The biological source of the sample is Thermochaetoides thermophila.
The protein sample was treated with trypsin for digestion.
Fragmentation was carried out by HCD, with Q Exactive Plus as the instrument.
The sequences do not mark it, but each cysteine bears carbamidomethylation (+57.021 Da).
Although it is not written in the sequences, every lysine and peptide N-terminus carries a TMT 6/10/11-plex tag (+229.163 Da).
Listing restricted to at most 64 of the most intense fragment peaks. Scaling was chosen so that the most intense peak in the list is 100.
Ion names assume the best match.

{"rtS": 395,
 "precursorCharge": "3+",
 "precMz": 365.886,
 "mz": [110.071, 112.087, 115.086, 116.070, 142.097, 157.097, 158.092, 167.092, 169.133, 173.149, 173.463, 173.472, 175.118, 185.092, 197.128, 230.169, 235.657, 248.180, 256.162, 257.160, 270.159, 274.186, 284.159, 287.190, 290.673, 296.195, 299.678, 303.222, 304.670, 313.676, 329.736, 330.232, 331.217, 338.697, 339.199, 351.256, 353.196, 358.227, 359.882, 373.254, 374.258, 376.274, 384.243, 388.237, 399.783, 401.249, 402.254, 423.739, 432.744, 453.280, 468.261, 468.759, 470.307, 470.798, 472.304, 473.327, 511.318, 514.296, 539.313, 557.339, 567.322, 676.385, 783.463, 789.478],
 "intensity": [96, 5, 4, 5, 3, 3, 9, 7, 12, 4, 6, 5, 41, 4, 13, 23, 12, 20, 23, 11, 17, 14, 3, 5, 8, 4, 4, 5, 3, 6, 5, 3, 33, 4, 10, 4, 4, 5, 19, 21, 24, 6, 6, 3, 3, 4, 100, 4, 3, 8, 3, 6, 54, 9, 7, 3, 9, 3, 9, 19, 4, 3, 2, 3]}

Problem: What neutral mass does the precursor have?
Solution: It comes to 1094.636 Da, via (m/z − 1.00728) × 3.

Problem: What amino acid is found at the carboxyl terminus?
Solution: The residue is arginine (R).

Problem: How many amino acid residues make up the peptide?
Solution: It has 8 residues.

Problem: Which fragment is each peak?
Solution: 110.071 immonium H, 112.087 immonium R-NH3, 157.097 SP-CO internal, 158.092 y1-NH3+, 169.133 PV-CO internal, 175.118 y1+, 185.092 SP internal, 197.128 PV internal, 230.169 tag ion, 235.657 y4++, 257.160 y2-NH3+, 270.159 b3++, 274.186 y2+, 284.159 SPV internal, 296.195 PVV internal, 303.222 a1+, 304.670 b4-H2O++, 313.676 b4++, 331.217 b1+, 338.697 y6-H2O++, 353.196 b5-H2O++, 359.882 parent-H2O+++, 373.254 y3+, 374.258 a2+, 384.243 b2-H2O+, 402.254 b2+, 453.280 y4-NH3+, 470.307 y4+, 511.318 a3+, 539.313 b3+, 557.339 y5+, 676.385 y6-H2O+

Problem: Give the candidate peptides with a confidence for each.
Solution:
  TAHSPVVR (confident)

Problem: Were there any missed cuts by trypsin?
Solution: Missed cleavages: none.

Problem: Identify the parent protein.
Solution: F-box domain-containing protein (CTHT_0063390, G0SED8, Chaetomium thermophilum), residues 129 to 136.

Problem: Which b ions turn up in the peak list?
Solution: b1, b2, b3 and b4.